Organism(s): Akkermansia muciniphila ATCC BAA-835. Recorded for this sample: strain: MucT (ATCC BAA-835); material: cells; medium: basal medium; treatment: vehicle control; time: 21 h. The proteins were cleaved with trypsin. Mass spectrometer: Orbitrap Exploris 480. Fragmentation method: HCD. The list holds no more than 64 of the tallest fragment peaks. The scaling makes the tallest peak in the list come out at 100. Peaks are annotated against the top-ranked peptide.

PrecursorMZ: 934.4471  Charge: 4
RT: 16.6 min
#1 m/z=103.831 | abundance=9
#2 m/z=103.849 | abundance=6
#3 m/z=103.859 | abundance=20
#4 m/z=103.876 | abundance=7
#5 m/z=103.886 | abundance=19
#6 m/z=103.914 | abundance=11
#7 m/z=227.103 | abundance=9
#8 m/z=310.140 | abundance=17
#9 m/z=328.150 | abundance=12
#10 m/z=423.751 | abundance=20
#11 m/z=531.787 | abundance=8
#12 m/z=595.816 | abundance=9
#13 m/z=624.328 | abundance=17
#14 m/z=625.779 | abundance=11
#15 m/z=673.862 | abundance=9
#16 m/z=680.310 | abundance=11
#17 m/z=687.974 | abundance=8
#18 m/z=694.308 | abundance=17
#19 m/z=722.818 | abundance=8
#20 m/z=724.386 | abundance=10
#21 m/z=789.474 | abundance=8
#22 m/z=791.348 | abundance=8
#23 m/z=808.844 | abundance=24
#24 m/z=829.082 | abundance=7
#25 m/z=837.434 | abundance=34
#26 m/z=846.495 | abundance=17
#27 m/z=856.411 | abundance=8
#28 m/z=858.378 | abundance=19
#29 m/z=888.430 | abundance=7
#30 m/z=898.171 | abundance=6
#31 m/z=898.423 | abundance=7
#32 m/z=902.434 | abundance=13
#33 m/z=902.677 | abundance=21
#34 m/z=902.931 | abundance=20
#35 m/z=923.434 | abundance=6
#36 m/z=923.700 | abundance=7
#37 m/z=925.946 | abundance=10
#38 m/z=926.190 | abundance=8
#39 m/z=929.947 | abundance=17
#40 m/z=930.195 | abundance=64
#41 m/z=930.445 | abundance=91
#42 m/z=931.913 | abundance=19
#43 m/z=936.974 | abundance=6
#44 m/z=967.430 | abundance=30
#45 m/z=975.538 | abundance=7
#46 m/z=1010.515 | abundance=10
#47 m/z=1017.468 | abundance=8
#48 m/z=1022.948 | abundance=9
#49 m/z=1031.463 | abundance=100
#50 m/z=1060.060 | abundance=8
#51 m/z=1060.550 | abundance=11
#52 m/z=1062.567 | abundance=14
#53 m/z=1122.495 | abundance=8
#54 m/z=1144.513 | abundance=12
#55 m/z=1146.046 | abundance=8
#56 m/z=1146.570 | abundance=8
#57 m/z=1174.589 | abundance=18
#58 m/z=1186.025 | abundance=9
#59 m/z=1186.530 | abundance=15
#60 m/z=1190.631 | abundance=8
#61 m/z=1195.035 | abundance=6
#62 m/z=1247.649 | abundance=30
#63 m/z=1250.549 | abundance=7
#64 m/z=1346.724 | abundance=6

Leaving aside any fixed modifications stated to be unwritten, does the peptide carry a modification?
No, none.

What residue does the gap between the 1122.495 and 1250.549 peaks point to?
Observed 128.054, residue mass 128.059, matched to glutamine (Q).

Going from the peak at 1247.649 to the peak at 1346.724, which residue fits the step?
Subtraction gives 99.075, which matches the residue mass of valine (V) (99.068).

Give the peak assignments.
int PE 227.103, int PET-H2O 310.140, int PET 328.150, y7²⁺ 423.751, y9²⁺ 531.787, y11²⁺ 595.816, y12²⁺ 624.328, b10²⁺ 625.779, y13²⁺ 673.862, b18³⁺ 687.974, b11²⁺ 694.308, b12²⁺ 722.818, y14²⁺ 724.386, y6 789.474, b14²⁺ 808.844, y24³⁺ 829.082, y16²⁺ 837.434, y7 846.495, b15²⁺ 858.378, precursor-H2O⁴⁺ 929.947, precursor-NH3⁴⁺ 930.195, precursor-NH3⁴⁺ 13C 930.445, b16²⁺ 931.913, y18²⁺ 936.974, b17²⁺ 967.430, y8 975.538, y19²⁺ 1010.515, b18-NH3²⁺ 1022.948, b18²⁺ 1031.463, y20²⁺ 1060.060, y9 1062.567, b9 1122.495, b20²⁺ 1144.513, y23²⁺ 1174.589, b21-H2O²⁺ 1186.025, b21-NH3²⁺ 1186.530, y11 1190.631, b21²⁺ 1195.035, y12 1247.649, b10 1250.549, y13 1346.724

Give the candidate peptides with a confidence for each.
NAEQQERHEQHGGDVFAQPETVGGASEGPFNKRK (0.99)

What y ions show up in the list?
y6, y7, y8, y9, y11, y12, y13, y14, y16, y18, y19, y20, y23 and y24.

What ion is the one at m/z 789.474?
m/z 789.474: y6, the last 6 residues (PFNKRK), charge 1+.

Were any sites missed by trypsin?
3 altogether: after R7, K32 and R33.

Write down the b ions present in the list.
b9, b10, b11, b12, b14, b15, b16, b17, b18, b20 and b21.